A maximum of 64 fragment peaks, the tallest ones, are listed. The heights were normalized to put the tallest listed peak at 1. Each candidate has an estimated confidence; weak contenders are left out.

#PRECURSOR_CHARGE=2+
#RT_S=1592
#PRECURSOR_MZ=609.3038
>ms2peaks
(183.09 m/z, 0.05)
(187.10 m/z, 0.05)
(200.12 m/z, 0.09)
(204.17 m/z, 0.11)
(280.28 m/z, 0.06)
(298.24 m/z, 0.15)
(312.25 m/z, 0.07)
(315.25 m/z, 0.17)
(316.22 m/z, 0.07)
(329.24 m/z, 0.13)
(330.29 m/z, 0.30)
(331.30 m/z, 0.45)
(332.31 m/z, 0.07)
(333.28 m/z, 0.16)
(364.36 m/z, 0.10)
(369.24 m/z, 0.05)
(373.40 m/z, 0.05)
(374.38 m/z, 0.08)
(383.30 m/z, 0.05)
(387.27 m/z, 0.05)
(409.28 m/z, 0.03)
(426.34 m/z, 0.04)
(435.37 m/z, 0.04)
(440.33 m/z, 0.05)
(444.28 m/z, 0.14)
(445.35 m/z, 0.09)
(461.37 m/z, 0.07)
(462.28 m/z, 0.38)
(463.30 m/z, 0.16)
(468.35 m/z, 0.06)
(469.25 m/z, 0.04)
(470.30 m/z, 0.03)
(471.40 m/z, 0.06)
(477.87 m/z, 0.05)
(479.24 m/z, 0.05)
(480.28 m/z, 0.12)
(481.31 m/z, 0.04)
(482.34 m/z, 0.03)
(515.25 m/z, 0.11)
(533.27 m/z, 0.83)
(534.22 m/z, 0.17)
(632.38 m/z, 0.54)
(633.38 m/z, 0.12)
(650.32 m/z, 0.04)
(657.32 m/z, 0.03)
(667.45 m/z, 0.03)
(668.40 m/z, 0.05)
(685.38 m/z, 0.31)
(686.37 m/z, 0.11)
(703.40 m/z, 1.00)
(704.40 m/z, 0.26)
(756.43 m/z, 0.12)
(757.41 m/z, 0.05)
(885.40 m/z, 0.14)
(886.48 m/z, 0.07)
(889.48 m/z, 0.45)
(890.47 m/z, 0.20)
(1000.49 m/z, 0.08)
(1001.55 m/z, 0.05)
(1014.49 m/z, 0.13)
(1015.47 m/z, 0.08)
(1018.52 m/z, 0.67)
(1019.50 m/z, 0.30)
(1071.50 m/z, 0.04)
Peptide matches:
* AQEK(cm)AVAEEGK (75%)
Labelled peaks:
183.09,b2-NH3
187.10,y2-NH3
200.12,b2
204.17,y2
312.25,b3-NH3
315.25,y3-H2O
329.24,b3
333.28,y3
444.28,y4-H2O
462.28,y4
463.30,y4 isotope
515.25,b4
533.27,y5
534.22,y5 isotope
632.38,y6
633.38,y6 isotope
667.45,b6-H2O
668.40,b6-NH3
685.38,b6
703.40,y7
704.40,y7 isotope
756.43,b7
757.41,b7 isotope
885.40,b8
886.48,b8 isotope
889.48,y8
890.47,y8 isotope
1000.49,y9-H2O
1014.49,b9
1015.47,b9 isotope
1018.52,y9
1019.50,y9 isotope
1071.50,b10

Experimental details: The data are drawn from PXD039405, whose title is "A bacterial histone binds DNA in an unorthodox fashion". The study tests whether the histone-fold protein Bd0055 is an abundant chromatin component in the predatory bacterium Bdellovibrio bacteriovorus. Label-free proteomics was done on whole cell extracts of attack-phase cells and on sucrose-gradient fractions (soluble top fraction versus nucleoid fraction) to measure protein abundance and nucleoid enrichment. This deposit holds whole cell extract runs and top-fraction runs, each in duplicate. Recorded for this sample: organism: Bdellovibrio bacteriovorus; material: cells; extract: sucrose gradient top fraction (soluble cytosolic proteins); method: LTQ Orbitrap Velos, CID, 120 min stepped gradient. Proteins were proteolysed with trypsin. Tandem mass spectra were obtained by CID. Expect fragment mass errors of up to 0.5 m/z.